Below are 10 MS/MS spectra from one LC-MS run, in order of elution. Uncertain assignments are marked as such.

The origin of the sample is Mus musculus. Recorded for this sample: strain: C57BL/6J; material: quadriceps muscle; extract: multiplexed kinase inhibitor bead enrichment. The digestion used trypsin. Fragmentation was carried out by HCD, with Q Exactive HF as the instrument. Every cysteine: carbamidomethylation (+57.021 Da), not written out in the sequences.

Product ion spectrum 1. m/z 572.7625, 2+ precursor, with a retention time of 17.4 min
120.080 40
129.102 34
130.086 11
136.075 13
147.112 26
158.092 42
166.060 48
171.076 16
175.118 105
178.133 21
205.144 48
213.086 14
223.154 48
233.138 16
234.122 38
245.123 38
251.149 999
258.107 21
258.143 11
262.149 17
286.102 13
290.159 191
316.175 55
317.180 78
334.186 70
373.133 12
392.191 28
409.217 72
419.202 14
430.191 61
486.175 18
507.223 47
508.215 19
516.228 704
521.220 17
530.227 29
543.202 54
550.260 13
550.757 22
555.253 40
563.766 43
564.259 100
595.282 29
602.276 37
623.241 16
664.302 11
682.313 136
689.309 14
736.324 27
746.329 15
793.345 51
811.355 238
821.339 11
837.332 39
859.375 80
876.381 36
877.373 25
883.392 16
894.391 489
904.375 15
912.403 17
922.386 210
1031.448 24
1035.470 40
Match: HLASEEESSR (0.65)
Precursor neutral mass: 1143.510 Da
Peak labels: 158.092 (y1-NH3); 175.118 (y1); 223.154 (a2); 233.138 (b2-H2O); 245.123 (y2-NH3); 251.149 (b2); 262.149 (y2); 409.217 (b4); 563.766 (precursor-H2O^2)

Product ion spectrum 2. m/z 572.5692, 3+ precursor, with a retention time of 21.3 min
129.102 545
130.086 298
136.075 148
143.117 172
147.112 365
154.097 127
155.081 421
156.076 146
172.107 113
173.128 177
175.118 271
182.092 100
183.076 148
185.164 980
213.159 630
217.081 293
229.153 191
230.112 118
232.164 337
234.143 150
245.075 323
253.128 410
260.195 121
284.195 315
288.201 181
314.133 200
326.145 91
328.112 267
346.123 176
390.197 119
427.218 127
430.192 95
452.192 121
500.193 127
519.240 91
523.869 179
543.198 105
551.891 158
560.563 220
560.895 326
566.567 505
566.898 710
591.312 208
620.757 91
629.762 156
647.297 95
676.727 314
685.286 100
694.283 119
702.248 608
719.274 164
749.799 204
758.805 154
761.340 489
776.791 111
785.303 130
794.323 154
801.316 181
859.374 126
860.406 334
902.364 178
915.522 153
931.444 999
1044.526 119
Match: QAEEAEEQSNTNLSK + a calcium ion in place of two protons (+37.947 Da) (site open) (0.40)
Precursor neutral mass: 1714.686 Da
Peak labels: 129.102 (y1-H2O); 130.086 (y1-NH3); 147.112 (y1); 172.107 (a2); 182.092 (b2-H2O); 183.076 (b2-NH3); 234.143 (y2); 566.567 (precursor-H2O^3); 566.898 (precursor-NH3^3); 620.757 (y11-H2O^2); 629.762 (y11^2); 694.283 (y12^2); 749.799 (y13-H2O^2); 758.805 (y13^2); 794.323 (y14^2)

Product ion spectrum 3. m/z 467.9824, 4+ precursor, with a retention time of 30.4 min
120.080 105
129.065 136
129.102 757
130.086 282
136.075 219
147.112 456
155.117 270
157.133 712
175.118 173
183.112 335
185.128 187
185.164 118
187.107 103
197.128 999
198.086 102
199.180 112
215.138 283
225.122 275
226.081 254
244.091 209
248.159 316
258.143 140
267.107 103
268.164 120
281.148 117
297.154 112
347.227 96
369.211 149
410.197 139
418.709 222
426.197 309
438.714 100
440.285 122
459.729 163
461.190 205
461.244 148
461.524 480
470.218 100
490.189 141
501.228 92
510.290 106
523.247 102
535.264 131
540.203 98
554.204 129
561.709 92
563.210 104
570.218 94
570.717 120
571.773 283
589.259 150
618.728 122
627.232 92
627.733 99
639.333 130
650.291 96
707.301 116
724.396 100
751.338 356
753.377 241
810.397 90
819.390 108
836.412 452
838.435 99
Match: ALLYHEPPEDDKASQR (0.90)
PTMs: none
Molecular formula: C81H125N23O28
Monoisotopic mass: 1867.9064 Da
Precursor mass error: -3.2 ppm
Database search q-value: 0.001
Precursor neutral mass: 1867.900 Da
Cleavage: one end was not made by the enzyme
Peak labels: 136.075 (immonium Y); 157.133 (a2); 175.118 (y1); 185.128 (b2); 410.197 (y7^2); 461.244 (y4); 470.218 (y12^3); 523.247 (y9^2); 571.773 (y10^2); 819.390 (y7)

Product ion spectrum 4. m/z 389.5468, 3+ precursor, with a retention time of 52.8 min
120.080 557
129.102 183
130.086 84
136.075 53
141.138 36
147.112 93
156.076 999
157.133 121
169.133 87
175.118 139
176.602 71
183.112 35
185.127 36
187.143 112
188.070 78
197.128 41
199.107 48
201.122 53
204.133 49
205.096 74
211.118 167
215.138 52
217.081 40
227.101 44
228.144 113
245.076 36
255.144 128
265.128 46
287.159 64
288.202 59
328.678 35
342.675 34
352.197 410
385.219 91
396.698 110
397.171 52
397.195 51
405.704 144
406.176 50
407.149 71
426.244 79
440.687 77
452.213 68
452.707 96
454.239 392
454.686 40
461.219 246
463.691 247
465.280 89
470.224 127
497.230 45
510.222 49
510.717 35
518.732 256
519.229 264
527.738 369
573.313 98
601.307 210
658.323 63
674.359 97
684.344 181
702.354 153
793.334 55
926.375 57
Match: ARPEFTLPVH (0.99)
PTMs: none
Molecular formula: C54H83N15O14
Monoisotopic mass: 1165.6244 Da
Precursor mass error: -5.0 ppm
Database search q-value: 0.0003
Precursor neutral mass: 1165.619 Da
Cleavage: one end was not made by the enzyme
Peak labels: 120.080 (immonium F); 156.076 (y1); 169.133 (internal-PV-CO); 176.602 (y3^2); 187.143 (internal-TL-CO); 197.128 (internal-PV); 199.107 (internal-PE-CO); 211.118 (b2-NH3); 215.138 (internal-TL); 227.101 (internal-PE); 228.144 (b2); 255.144 (y2); 342.675 (b6-H2O^2); 352.197 (y3); 426.244 (a4); 454.239 (b4); 465.280 (y4); 573.313 (a5); 601.307 (b5); 674.359 (a6); 684.344 (b6-H2O); 702.354 (b6)

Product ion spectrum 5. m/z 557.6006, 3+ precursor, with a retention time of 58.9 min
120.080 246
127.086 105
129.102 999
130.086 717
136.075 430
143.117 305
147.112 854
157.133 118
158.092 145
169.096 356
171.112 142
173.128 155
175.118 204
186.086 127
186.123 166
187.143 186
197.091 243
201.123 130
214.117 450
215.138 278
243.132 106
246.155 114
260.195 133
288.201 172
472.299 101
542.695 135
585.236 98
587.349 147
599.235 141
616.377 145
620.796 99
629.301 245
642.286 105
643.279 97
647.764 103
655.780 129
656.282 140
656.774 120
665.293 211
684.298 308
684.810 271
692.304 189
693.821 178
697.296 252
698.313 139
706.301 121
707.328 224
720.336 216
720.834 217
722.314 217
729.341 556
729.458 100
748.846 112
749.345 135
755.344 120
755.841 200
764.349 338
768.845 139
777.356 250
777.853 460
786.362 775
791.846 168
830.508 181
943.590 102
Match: VNAESTENNSLLTIK with a calcium ion in place of two protons (+37.947 Da); the site is not settled (0.40)
Precursor neutral mass: 1669.780 Da
Peak labels: 129.102 (y1-H2O); 130.086 (y1-NH3); 147.112 (y1); 186.123 (a2); 197.091 (b2-NH3); 214.117 (b2); 260.195 (y2); 629.301 (y11^2); 693.821 (y12^2); 720.336 (y13-H2O^2); 720.834 (y13-NH3^2); 729.341 (y13^2); 777.356 (y14-H2O^2); 777.853 (y14-NH3^2); 786.362 (y14^2)

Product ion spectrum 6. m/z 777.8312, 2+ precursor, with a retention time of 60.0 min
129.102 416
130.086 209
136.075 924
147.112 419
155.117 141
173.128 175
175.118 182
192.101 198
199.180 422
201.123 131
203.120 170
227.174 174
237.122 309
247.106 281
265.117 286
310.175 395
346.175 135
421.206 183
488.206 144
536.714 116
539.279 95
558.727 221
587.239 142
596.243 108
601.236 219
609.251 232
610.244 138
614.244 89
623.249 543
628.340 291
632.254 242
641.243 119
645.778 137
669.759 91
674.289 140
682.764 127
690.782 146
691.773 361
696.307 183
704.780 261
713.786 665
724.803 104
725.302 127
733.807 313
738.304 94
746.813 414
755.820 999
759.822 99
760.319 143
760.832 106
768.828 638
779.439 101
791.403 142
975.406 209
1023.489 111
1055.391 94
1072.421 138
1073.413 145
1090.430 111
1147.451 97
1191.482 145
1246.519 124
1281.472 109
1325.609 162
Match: YTVTDLQAGEEYK, carrying a calcium ion in place of two protons (+37.947 Da) at an undetermined site (0.90)
Precursor neutral mass: 1553.648 Da
Peak labels: 129.102 (y1-H2O); 130.086 (y1-NH3); 136.075 (immonium Y); 147.112 (y1); 237.122 (a2); 247.106 (b2-H2O); 265.117 (b2); 310.175 (y2); 346.175 (b3-H2O); 421.206 (y3-H2O); 488.206 (y8^2); 536.714 (y9-H2O^2); 587.239 (y10-H2O^2); 596.243 (y10^2); 645.778 (y11^2); 696.307 (y12^2); 768.828 (precursor-H2O^2); 975.406 (y8); 1072.421 (y9-H2O); 1073.413 (y9-NH3); 1090.430 (y9); 1191.482 (y10)

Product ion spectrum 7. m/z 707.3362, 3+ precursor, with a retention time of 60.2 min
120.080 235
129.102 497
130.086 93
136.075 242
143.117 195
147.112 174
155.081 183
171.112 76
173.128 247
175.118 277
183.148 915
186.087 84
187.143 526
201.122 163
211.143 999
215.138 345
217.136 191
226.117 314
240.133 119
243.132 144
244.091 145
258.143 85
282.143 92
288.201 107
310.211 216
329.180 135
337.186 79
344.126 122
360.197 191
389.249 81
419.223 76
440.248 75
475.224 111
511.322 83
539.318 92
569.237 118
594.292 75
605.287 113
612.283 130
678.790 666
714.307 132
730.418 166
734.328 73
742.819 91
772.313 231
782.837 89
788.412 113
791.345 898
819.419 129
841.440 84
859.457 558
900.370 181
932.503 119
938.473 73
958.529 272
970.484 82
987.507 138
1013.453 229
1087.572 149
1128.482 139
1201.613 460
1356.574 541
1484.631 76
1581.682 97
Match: PLVTGAPGAPMDLQCHDANR (0.99)
PTMs: only the fixed ones
Molecular formula: C88H142N28O29S2
Monoisotopic mass: 2118.9939 Da
Precursor mass error: -3.4 ppm
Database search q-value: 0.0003
Precursor neutral mass: 2118.987 Da
Cleavage: one end was not made by the enzyme
Peak labels: 155.081 (internal-PG); 173.128 (internal-VT-CO); 175.118 (y1); 183.148 (a2); 186.087 (internal-AN); 201.122 (internal-VT); 211.143 (b2); 226.117 (internal-GAP); 240.133 (internal-VTG-H2O); 258.143 (internal-VTG); 310.211 (b3); 329.180 (internal-VTGA); 344.126 (internal-PMD); 360.197 (y3); 475.224 (y4); 511.322 (a6); 539.318 (b6); 569.237 (internal-PGAPMD); 612.283 (y5); 678.790 (y11^2); 714.307 (y12^2); 742.819 (y13^2); 772.313 (y6); 782.837 (y14-NH3^2); 791.345 (y14^2); 900.370 (y7); 1013.453 (y8); 1128.482 (y9); 1356.574 (y11); 1484.631 (y13); 1581.682 (y14)

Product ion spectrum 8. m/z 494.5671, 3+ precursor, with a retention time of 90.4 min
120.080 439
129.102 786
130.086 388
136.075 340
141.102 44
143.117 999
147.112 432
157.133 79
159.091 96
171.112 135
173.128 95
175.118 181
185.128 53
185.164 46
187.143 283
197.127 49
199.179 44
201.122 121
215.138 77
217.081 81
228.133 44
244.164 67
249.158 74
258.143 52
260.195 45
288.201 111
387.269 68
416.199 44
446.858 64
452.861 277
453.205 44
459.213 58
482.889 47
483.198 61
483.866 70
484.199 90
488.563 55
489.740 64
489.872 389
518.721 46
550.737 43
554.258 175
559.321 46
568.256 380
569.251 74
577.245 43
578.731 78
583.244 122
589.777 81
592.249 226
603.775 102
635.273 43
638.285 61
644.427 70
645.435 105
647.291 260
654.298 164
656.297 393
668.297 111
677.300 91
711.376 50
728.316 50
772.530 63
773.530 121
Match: unknown
Precursor neutral mass: 1480.679 Da

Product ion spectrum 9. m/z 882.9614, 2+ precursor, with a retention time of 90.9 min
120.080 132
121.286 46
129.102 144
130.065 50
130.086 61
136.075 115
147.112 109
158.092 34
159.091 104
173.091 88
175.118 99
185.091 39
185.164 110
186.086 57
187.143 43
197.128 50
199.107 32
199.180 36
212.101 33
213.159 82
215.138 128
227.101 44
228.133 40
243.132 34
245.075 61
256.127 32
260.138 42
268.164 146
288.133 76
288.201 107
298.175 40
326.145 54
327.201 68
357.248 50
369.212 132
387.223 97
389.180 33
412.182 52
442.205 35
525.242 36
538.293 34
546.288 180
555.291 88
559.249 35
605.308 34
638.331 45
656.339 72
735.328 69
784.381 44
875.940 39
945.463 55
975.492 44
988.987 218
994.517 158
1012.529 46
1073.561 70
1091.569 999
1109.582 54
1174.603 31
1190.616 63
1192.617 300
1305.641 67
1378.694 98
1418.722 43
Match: none found
Precursor neutral mass: 1763.908 Da

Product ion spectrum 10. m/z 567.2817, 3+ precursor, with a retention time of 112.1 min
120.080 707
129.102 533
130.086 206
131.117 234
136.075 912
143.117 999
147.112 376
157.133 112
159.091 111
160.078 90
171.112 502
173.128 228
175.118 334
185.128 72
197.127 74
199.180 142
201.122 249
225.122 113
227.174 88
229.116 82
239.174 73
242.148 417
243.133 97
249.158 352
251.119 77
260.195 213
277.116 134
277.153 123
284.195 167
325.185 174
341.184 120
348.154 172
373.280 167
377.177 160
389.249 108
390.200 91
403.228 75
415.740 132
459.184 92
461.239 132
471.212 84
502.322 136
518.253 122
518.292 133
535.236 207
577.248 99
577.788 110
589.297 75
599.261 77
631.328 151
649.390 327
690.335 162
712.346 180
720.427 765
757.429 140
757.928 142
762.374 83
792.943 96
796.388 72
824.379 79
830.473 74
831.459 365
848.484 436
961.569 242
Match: YILLPDAMNIELTR and a calcium ion in place of two protons (+37.947 Da), position not fixed by the fragments (0.40)
Precursor neutral mass: 1698.823 Da
Peak labels: 136.075 (immonium Y); 175.118 (y1); 249.158 (a2); 277.153 (b2); 389.249 (y3); 518.292 (y4); 599.261 (y10^2); 712.346 (y12^2); 796.388 (a7); 824.379 (b7)